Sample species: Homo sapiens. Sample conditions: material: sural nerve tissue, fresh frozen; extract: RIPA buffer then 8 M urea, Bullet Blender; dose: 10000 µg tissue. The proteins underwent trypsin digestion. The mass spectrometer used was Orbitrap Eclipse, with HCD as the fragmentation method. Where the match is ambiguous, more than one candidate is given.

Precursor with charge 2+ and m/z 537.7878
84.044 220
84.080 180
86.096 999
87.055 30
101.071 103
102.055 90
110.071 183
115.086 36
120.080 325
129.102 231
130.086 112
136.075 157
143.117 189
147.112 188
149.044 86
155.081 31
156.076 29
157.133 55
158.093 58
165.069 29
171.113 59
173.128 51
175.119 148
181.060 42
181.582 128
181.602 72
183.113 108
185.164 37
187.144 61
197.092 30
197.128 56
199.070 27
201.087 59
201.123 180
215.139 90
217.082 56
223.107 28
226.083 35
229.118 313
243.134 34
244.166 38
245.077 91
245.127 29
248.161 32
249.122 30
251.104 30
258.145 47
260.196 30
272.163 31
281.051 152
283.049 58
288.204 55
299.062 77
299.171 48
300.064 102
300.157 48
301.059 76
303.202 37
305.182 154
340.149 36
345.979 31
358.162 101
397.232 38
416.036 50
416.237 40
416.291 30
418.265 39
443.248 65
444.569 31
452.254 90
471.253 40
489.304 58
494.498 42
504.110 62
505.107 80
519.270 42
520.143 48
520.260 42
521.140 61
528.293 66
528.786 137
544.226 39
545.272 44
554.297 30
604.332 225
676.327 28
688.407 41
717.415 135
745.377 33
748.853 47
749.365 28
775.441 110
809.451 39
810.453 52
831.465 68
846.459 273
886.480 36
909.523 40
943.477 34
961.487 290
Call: IDELDAIGTK (confidence 0.50); alternatively IDEIDAIGTK (confidence 0.50)
Matched peaks, taking the likeliest candidate: 147.112 -> y1; 248.161 -> y2; 305.182 -> y3; 418.265 -> y4; 489.304 -> y5; 604.332 -> y6; 717.415 -> y7; 846.459 -> y8; 961.487 -> y9; 229.118 -> b2; 358.162 -> b3; 129.102 -> y1-H2O; 130.086 -> y1-NH3; 943.477 -> y9-H2O; 340.149 -> b3-H2O; 201.123 -> a2; 528.786 -> precursor-H2O²⁺; 272.163 -> internal IGT; 300.157 -> internal LDA; 84.044 -> immonium E-H2O; 84.080 -> immonium K-NH3; 86.096 -> immonium L/I; 102.055 -> immonium E